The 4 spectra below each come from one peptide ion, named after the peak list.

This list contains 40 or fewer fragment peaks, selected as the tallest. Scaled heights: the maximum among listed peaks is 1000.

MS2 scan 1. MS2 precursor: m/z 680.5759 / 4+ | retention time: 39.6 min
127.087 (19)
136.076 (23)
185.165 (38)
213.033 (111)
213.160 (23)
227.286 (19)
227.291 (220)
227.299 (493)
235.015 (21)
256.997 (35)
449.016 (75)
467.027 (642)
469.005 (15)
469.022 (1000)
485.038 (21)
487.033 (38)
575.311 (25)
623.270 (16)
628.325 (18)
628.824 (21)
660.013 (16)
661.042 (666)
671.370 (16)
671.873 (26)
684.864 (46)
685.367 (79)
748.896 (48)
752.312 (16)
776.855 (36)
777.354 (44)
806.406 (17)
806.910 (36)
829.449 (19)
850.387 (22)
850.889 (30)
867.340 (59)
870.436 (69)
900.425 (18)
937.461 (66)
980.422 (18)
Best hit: LRQLEEERNSLQDQLDEEM(ox)EAK
Chance of being right: 90%
Other possibilities: none found
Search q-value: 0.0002
Assigned peaks: 870.436 is b14 2+, 867.340 is y7, 748.896 is b12 2+, 684.864 is b11 2+, 628.824 is b10 2+ 13C, 127.087 is b2-NH3 2+, 628.325 is b10 2+, 980.422 is y8, 806.406 is b13 2+, 623.270 is y5, 752.312 is y6

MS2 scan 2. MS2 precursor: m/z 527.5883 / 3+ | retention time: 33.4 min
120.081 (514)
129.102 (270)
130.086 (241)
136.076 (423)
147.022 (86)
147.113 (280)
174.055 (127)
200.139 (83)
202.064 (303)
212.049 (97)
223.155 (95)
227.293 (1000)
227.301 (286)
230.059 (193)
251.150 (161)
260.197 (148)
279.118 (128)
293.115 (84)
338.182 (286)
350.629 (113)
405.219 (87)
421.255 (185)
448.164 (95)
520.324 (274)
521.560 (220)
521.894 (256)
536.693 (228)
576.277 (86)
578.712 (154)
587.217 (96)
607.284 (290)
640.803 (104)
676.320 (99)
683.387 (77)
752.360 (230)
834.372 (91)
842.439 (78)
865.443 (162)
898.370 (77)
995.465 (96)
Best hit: HIGLVYSGM(ox)GPDYR
Chance of being right: 90%
Other possibilities: none found
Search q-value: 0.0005
Assigned peaks: 136.076 is immonium Y, 607.284 is y5, 338.182 is y2, 520.324 is b5, 421.255 is b4, 251.150 is b2, 223.155 is a2, 834.372 is y8-CH4SO, 405.219 is b8-H2O 2+, 683.387 is b6, 898.370 is y8

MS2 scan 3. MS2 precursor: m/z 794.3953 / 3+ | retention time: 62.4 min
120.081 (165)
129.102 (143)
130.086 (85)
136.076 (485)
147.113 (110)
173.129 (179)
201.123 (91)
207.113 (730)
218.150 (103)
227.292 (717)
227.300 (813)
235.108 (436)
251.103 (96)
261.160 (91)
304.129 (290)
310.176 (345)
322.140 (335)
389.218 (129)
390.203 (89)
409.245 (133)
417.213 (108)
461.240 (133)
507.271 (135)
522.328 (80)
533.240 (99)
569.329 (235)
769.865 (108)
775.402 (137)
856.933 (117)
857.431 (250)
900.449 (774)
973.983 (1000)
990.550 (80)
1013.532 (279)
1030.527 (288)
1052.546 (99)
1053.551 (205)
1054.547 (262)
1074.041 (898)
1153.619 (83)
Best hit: AYSLFSYNTQGRDNELLVYK
Chance of being right: 99%
Other possibilities: none found
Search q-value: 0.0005
Assigned peaks: 973.983 is y16 2+, 1074.041 is y18 2+, 900.449 is y15 2+, 207.113 is a2, 136.076 is immonium Y, 235.108 is b2, 310.176 is y2, 322.140 is b3, 304.129 is b3-H2O, 1030.527 is y17 2+, 173.129 is int SL-CO, 120.081 is immonium F, 129.102 is y1-H2O, 775.402 is y13 2+, 409.245 is y3, 856.933 is y14 2+, 147.113 is y1, 417.213 is b4-H2O, 251.103 is int YS, 201.123 is int SL, 261.160 is int LF, 130.086 is y1-NH3, 522.328 is y4

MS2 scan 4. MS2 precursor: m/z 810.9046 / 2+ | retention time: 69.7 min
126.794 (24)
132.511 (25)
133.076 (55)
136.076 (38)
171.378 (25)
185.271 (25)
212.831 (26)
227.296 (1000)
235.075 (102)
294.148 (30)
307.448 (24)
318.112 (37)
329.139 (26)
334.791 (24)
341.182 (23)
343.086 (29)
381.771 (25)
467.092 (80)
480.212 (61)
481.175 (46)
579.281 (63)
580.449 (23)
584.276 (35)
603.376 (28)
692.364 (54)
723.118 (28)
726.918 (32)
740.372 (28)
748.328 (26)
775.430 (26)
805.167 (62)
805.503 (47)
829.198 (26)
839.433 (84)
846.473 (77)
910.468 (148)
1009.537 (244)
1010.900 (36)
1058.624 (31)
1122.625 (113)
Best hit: M(ox)STYLVAFIVGEM(ox)K
Chance of being right: 99%
Other possibilities: none found
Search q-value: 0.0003
Assigned peaks: 1009.537 is y9, 910.468 is y8, 1122.625 is y10, 235.075 is b2, 839.433 is y7, 846.473 is y8-CH4SO, 579.281 is y5, 480.212 is y4, 692.364 is y6, 481.175 is b4-H2O, 136.076 is immonium Y, 318.112 is b3-H2O, 1058.624 is y10-CH4SO, 294.148 is y2, 775.430 is y7-CH4SO

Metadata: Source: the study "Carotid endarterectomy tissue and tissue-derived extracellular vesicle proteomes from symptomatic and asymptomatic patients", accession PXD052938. Source organism: Homo sapiens. Proteins were proteolysed with trypsin. Measured on Orbitrap Exploris 480 (HCD).